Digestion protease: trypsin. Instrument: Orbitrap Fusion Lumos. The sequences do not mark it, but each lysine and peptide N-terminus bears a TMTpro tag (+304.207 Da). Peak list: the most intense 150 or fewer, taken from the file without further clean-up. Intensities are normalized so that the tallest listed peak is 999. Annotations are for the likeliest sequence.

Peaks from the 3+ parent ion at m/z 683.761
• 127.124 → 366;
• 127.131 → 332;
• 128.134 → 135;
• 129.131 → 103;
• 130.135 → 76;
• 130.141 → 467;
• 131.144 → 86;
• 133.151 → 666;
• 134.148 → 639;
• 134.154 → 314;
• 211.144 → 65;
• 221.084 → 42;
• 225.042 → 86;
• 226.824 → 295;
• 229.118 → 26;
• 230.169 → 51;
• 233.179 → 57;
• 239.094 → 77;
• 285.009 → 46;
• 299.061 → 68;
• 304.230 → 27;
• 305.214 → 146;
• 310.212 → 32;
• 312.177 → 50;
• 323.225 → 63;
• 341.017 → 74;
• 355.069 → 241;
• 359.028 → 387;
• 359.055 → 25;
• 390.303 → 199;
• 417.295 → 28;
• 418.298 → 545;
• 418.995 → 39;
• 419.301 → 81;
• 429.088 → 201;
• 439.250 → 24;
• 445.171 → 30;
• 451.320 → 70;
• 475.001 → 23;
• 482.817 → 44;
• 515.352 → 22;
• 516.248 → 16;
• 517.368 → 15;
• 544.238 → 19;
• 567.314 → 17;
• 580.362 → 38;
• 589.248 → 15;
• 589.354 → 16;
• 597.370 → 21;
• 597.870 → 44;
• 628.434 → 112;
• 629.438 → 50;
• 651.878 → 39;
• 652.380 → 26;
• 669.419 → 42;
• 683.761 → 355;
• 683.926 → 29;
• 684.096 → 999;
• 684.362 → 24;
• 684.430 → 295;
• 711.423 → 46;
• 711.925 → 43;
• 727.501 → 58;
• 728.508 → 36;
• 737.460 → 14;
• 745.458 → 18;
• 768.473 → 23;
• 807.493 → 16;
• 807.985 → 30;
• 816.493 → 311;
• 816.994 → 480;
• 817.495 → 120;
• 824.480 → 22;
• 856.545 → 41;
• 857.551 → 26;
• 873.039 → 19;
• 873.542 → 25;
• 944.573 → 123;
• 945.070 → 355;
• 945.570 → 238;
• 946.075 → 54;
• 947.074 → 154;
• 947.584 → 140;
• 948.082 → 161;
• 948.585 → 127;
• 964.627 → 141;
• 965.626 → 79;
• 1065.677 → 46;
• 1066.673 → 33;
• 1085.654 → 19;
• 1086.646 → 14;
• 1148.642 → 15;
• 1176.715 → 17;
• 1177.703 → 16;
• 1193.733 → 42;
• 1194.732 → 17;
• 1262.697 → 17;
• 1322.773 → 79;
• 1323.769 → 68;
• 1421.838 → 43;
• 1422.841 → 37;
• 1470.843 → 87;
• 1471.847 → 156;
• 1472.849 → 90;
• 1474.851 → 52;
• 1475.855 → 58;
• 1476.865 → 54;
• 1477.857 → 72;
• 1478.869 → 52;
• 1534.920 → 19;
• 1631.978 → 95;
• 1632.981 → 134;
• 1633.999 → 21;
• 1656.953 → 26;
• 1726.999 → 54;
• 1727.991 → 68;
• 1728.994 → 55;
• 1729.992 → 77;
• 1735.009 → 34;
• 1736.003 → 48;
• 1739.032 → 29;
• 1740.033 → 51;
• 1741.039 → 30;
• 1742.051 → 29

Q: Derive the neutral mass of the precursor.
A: The expression (m/z − 1.00728) × 3 evaluates to 2048.261 Da.

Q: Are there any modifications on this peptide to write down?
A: Negative.

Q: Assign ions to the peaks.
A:
| m/z | ion |
|---|---|
| 964.627 | y5+ |
| 482.817 | y5++ |
| 1065.677 | y6+ +T |
| 1193.733 | y7+ +Q |
| 597.370 | y7++ |
| 1322.773 | y8+ +E |
| 1421.838 | y9+ +V |
| 711.423 | y9++ |
| 1534.920 | y10+ +I |
| 1631.978 | y11+ +P |
| 816.493 | y11++ |
| 418.298 | b1+ +L |
| 515.352 | b2+ +P |
| 628.434 | b3+ +I |
| 727.501 | b4+ +V |
| 856.545 | b5+ +E |
| 1085.654 | b7+ +QT |
| 737.460 | y3-NH3+ |
| 1176.715 | y7-NH3+ |
| 807.493 | y11-H2O++ |
| 807.985 | y11-NH3++ |
| 390.303 | a1+ |
| 683.761 | p+++ |
| 310.212 | PIV internal |
| 567.314 | PIVEQ internal |
| 305.214 | cleaved tag |
| 127.124 | reporter ion |
| 127.131 | reporter ion |
| 128.134 | reporter ion |
| 129.131 | reporter ion |
| 130.135 | reporter ion |
| 130.141 | reporter ion |
| 131.144 | reporter ion |
| 133.151 | reporter ion |
| 134.148 | reporter ion |
| 134.154 | reporter ion |
| 419.301 | b1+ 13C |
| 629.438 | b3+ 13C |
| 711.925 | y9++ 13C |
| 728.508 | b4+ 13C |
| 816.994 | y11++ 13C |
| 817.495 | y11++ 13C2 |
| 857.551 | b5+ 13C |
| 965.626 | y5+ 13C |
| 1066.673 | y6+ 13C |
| 1194.732 | y7+ 13C |
| 1323.769 | y8+ 13C |
| 1422.841 | y9+ 13C |
| 1632.981 | y11+ 13C |

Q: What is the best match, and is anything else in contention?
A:
#1 LPIVEQTPLFKR - 99%

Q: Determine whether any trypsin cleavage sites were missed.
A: 1 missed: after K11.

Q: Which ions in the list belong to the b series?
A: b1, b2, b3, b4, b5 and b7.

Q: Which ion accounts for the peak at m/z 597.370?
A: m/z 597.370 is due to y7++, that is, the last 7 residues (QTPLFKR), charge 2+.

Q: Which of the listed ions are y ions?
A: y5, y6, y7, y8, y9, y10 and y11.